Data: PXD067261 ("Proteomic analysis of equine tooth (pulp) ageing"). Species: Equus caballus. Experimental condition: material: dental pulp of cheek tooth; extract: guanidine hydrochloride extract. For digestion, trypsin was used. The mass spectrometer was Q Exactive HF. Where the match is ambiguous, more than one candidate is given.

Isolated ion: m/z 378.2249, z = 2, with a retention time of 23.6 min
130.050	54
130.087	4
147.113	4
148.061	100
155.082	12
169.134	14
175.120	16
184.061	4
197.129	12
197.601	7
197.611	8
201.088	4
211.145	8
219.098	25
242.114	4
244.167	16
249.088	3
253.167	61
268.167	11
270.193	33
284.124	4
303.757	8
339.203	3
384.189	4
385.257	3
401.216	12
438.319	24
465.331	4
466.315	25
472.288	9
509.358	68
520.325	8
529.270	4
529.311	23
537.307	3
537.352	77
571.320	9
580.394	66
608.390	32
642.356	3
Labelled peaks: {"130.050": "y1-H2O", "148.061": "y1", "169.134": "int PV-CO", "197.129": "int PV", "201.088": "y2-H2O", "219.098": "y2", "253.167": "b2-NH3", "268.167": "int PVA", "270.193": "b2", "339.203": "int PVAA", "438.319": "a4", "466.315": "b4", "509.358": "a5", "520.325": "b5-NH3", "537.352": "b5", "580.394": "a6", "608.390": "b6", "642.356": "y6"}
Interpretation: LRPVAAE
Estimated probability: 98%
Modified residues: none; Error: +2.0 ppm; Intensity explained: 79%; Bonds covered: 5 of 6; Protein match: Lactotransferrin (LTF, O77811); Precursor neutral mass: 754.435 Da; Cleavage: one end was not made by the enzyme; Order not fixed by the main ion series: P3-V4